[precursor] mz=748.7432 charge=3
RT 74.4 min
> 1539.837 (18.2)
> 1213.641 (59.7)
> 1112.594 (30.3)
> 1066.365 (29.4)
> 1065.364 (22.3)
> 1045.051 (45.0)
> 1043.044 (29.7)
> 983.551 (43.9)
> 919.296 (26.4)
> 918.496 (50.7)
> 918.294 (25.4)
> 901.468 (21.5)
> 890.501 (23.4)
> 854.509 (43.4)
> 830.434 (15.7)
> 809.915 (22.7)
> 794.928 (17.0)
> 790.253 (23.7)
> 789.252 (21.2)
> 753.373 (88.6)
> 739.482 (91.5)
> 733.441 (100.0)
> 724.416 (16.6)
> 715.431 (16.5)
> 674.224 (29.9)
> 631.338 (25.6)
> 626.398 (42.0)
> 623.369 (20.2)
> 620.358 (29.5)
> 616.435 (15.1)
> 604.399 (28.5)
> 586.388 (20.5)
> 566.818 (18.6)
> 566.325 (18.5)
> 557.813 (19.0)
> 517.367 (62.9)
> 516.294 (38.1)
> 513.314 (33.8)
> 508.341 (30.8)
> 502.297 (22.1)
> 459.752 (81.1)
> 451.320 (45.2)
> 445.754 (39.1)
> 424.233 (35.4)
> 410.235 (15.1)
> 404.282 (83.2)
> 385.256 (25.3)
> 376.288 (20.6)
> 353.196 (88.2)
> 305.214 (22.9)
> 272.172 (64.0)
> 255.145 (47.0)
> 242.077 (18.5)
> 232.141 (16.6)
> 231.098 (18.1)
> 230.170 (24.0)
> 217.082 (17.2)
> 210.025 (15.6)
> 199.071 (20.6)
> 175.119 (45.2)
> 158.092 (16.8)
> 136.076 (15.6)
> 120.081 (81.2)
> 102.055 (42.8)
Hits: {"(tmtpro)-REDAAAITEEDLLQIPR": "99%"}
PTMs: a TMTpro tag on the N-terminus; Formula: C90[13C]7H163N25[15N]2O33; Precursor error: -0.2 ppm; Matched intensity: 52%; Bond coverage: 13 of 16; Stretches of unproven order: R1-D3
Peaks accounted for: 102.055 imm E, 158.092 y1-17, 175.119 y1, 231.098 internal-TE, 255.145 y2-17, 272.172 y2, 305.214 whole tag, 353.196 b3^2, 385.256 y3, 424.233 b5^2, 459.752 b6^2, 513.314 y4, 516.294 b7^2, 557.813 b8-18^2, 566.818 b8^2, 626.398 y5, 631.338 b9^2, 739.482 y6, 753.373 b11^2, 809.915 b12^2, 830.434 b5-17, 854.509 y7, 890.501 a6, 901.468 b6-17, 918.496 b6, 983.551 y8, 1112.594 y9, 1213.641 y10, 1539.837 y14

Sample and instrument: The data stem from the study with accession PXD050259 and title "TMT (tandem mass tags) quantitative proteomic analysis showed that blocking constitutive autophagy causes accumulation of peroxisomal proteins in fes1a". Sample species: Arabidopsis thaliana. Experimental condition: material: seedlings; medium: MS solid medium. Protease for the digest: trypsin. The instrument was Q Exactive HF, and the fragmentation method was HCD.